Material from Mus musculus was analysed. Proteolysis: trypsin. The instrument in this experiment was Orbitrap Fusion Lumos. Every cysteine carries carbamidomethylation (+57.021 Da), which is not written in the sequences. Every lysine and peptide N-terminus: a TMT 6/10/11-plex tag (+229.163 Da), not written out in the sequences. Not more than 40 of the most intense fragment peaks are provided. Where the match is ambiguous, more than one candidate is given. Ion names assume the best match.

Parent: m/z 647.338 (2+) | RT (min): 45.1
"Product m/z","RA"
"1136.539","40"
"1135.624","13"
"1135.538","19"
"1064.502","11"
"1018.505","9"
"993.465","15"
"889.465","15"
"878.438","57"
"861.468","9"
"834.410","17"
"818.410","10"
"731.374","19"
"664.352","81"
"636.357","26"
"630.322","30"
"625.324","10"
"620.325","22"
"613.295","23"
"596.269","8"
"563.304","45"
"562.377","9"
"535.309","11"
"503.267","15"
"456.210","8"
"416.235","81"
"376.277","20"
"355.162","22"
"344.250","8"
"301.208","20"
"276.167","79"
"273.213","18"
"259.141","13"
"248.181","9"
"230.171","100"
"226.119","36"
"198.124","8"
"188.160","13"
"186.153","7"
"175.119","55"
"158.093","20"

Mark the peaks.
  175.119 y1
  276.167 y2
  630.322 y5
  731.374 y6
  878.438 y7
  993.465 y8
  301.208 b1
  416.235 b2
  563.304 b3
  664.352 b4
  889.465 b6
  1018.505 b7
  158.093 y1-NH3
  259.141 y2-NH3
  613.295 y5-NH3
  273.213 a1
  535.309 a3
  636.357 a4
  861.468 a6
  198.124 internal PQ-CO
  226.119 internal PQ
  355.162 internal PQE
  456.210 internal TPQE
  230.171 cleaved tag

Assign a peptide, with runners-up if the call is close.
AN[Deamidated]FTPQETR
P(correct): 0.99

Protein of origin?
Breast carcinoma-amplified sequence 1 homolog (Bcas1, Q80YN3), residues 372 to 380.

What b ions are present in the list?
b1, b2, b3, b4, b6 and b7.

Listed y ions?
y1, y2, y5, y6, y7 and y8.